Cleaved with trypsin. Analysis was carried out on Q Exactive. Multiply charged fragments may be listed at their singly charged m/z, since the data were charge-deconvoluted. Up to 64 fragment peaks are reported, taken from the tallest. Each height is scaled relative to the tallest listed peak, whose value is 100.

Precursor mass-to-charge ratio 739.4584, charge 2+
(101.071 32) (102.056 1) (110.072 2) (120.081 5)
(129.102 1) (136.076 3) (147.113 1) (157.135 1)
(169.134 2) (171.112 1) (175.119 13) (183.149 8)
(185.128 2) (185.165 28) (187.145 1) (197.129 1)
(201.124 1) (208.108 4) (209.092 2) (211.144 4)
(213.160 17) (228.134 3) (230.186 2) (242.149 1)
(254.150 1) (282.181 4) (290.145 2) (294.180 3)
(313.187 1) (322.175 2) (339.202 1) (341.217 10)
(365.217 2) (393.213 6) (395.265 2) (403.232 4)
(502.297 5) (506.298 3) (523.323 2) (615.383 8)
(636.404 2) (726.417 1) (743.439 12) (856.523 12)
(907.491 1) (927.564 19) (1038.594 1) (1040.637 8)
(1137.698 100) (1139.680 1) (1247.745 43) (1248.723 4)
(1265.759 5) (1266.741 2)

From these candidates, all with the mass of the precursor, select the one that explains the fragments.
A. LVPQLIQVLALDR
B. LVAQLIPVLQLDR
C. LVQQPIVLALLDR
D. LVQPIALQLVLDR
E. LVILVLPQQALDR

Choose D, LVQPIALQLVLDR. Matching the b and y ions to the spectrum gives 7 for A, 6 for B, 7 for C, 13 for D and 5 for E.

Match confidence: 0.99
Fragment ions:
* 101.071 = immonium Q
* 157.135 = int IA-28
* 175.119 = y1
* 183.149 = int PI-28
* 185.128 = int IA
* 185.165 = a2
* 211.144 = int PI
* 213.160 = b2
* 228.134 = int VQ
* 242.149 = int LQ
* 282.181 = int PIA
* 290.145 = y2
* 313.187 = int ALQ
* 339.202 = int QPI
* 341.217 = b3
* 395.265 = int PIAL
* 403.232 = y3
* 502.297 = y4
* 523.323 = int PIALQ
* 615.383 = y5
* 636.404 = int PIALQL
* 726.417 = y6-17
* 743.439 = y6
* 856.523 = y7
* 927.564 = y8
* 1040.637 = y9
* 1137.698 = y10
* 1247.745 = y11-18
* 1248.723 = y11-17
* 1265.759 = y11